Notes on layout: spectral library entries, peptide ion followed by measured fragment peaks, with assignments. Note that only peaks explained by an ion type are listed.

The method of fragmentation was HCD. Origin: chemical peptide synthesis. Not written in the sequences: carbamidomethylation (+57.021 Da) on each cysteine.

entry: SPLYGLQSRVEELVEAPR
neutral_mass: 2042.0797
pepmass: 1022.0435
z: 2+
136.075 : 9 immonium Y
157.096 : 12 a2
158.092 : 8 y1-NH3
175.119 : 34 y1
185.091 : 12 b2
211.143 : 10 PL internal
255.145 : 49 y2-NH3
272.171 : 22 y2
280.165 : 7 b3-H2O
298.175 : 21 b3
326.181 : 18 y3-NH3
343.207 : 74 y3
374.207 : 7 PLY internal
472.249 : 10 y4
518.259 : 14 b5
571.313 : 10 y5
680.343 : 12 b12 2+
684.406 : 17 y6
706.874 : 9 y12 2+
736.888 : 8 b13 2+
737.385 : 9 b13 2+ M+1
759.400 : 8 b7
813.444 : 20 y7
886.470 : 9 b16 2+
1013.030 : 66 precursor-H2O 2+
1013.533 : 100 precursor-NH3 2+
1041.557 : 13 y9
1230.651 : 10 b11
1267.666 : 13 y11-NH3
1359.704 : 16 b12
1395.716 : 12 y12-NH3
1472.771 : 8 b13
1565.830 : 18 y14-NH3
1700.888 : 31 b15
1728.878 : 11 y15-NH3
1771.932 : 15 b16
//
Confidence: 99%

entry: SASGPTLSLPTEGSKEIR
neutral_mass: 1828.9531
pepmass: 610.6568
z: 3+
127.086 : 4 GP-CO internal
131.081 : 71 a2
145.061 : 5 SG internal
155.081 : 4 GP internal
159.076 : 60 b2
171.112 : 8 PT-CO internal
173.128 : 6 LS-CO internal
175.118 : 5 y1
181.096 : 8 PT-H2O internal
199.107 : 12 PT internal
201.122 : 5 LS internal
215.139 : 3 TL internal
228.097 : 8 b3-H2O
238.117 : 5 GPT-H2O internal
246.108 : 14 b3
256.128 : 7 GPT internal
285.118 : 22 b4-H2O
288.202 : 21 y2
294.180 : 5 PTL-H2O internal
303.129 : 6 b4
312.190 : 3 PTL internal
343.160 : 5 SGPT internal
345.199 : 6 y6 2+
399.224 : 5 PTLS internal
417.246 : 3 y3
499.764 : 5 y9-H2O 2+
508.771 : 100 y9 2+
512.307 : 5 PTLSL internal
528.959 : 7 y15 3+
529.290 : 7 y15 3+ M+1
557.967 : 4 y16 3+
558.304 : 5 y16 3+ M+1
565.313 : 26 y10 2+
596.304 : 7 b7-H2O
599.825 : 5 y11-H2O 2+
604.653 : 23 precursor-H2O 3+
604.987 : 30 precursor-NH3 3+
608.828 : 95 y11 2+
614.312 : 3 b7
656.367 : 5 y12-H2O 2+
665.371 : 52 y12 2+
683.335 : 3 b8-H2O
689.389 : 15 y6
706.891 : 6 y13-H2O 2+
715.894 : 36 y13 2+
755.415 : 7 y14-H2O 2+
764.420 : 77 y14 2+
783.928 : 4 y15-H2O 2+
784.426 : 5 y15-H2O 2+ M+1
792.931 : 43 y15 2+
796.417 : 3 b9-H2O
818.434 : 8 y7
827.442 : 11 y16-H2O 2+
836.448 : 74 y16 2+
919.484 : 7 y8
1016.535 : 91 y9
1129.616 : 10 y10
1216.652 : 20 y11
1329.724 : 3 y12
//
Confidence: 99%

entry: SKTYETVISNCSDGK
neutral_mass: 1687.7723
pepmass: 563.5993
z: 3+
129.102 : 73 y1-H2O
130.086 : 11 y1-NH3
133.043 : 7 immonium C(cam)
136.076 : 32 immonium Y
147.113 : 28 y1
173.129 : 17 TV-CO internal
201.123 : 17 TV internal
204.134 : 9 y2
216.134 : 9 b2
231.097 : 6 ET internal
265.118 : 10 TY internal
293.113 : 5 YE internal
319.162 : 5 y3
375.638 : 5 y7-NH3 2+
384.154 : 5 y7 2+
396.200 : 9 b7-H2O 2+
406.194 : 9 y4
440.696 : 16 y8 2+
566.221 : 14 y5
609.288 : 6 b5
680.267 : 24 y6
692.324 : 23 b6-H2O
710.335 : 32 b6
750.275 : 7 y7-NH3
767.299 : 100 y7
791.396 : 17 b7-H2O
809.404 : 54 b7
880.383 : 49 y8
922.489 : 8 b8
//
Confidence: 99%

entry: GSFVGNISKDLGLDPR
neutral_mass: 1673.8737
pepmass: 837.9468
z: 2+
120.081 : 4 immonium F
175.119 : 3 y1
254.161 : 1 y2-H2O
255.145 : 1 y2-NH3
272.172 : 100 y2
274.119 : 4 b3-H2O
292.128 : 3 b3
326.172 : 4 LDP internal
363.204 : 1 a4
391.198 : 1 b4
545.238 : 1 b6-NH3
557.305 : 2 y5
562.263 : 1 b6
642.847 : 3 y12 2+
657.334 : 1 b7-H2O
658.320 : 3 b7-NH3
670.391 : 3 y6
675.348 : 2 b7
692.383 : 2 y13 2+
745.352 : 1 b8-NH3
765.919 : 1 y14 2+
785.415 : 2 y7
828.942 : 5 precursor-H2O 2+
829.436 : 8 precursor-NH3 2+
913.521 : 1 y8
1000.544 : 9 y9
1005.500 : 4 b10
1113.630 : 3 y10
1118.581 : 3 b11
1227.677 : 1 y11
1284.689 : 4 y12
1288.688 : 1 b13
1385.708 : 1 b14-H2O
1386.700 : 2 b14-NH3
1403.717 : 47 b14
//
Confidence: 99%